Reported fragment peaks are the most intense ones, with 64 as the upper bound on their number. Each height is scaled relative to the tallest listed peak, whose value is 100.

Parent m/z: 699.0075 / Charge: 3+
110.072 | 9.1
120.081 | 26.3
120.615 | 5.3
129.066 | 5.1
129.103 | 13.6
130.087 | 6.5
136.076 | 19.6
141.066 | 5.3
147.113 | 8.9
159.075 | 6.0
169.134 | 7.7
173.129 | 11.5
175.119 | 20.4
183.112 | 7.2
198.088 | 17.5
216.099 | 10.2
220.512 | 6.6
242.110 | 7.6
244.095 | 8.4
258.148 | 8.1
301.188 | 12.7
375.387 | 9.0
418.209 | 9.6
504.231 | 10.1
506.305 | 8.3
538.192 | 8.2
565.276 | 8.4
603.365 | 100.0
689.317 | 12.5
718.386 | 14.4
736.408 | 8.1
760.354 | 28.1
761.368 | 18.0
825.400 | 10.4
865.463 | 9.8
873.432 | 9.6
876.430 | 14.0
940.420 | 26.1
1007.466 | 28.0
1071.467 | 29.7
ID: KSDTEQALAGNDFDPFALR
Probability: 0.90
Chemical formula: C91H139N25O32
Calculated mass: 2094.0018 Da
Explained intensity: 39%
Cleavages seen: 8 of 18
From protein: Proton-coupled amino acid transporter-like protein pathetic (path, Q9VT04)
Taxon: Drosophila melanogaster
Observed mass: 2094.001 Da
Fragment annotation: 120.081 [Imm-F], 175.119 [y1], 506.305 [y4], 603.365 [y5], 689.317 [b6], 718.386 [y6], 760.354 [b7], 865.463 [y7], 873.432 [b8]

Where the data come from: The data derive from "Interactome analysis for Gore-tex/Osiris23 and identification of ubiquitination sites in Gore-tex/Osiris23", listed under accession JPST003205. The sample comes from Drosophila melanogaster. The study asks how the ER protein Gore-tex/Osiris23 (Gox) drives nanopore formation in Drosophila olfactory hair cuticle through ER-phagy and endocytosis. Affinity purification mass spectrometry of tagged Gox expressed in S2 cells was used to find interacting proteins, and a PTM analysis mapped Gox ubiquitination sites. Recorded for this sample: strain: Schneider 2 (S2) cells; material: cultured cells; medium: Sf-900II serum-free medium. Proteins were cut into peptides with trypsin.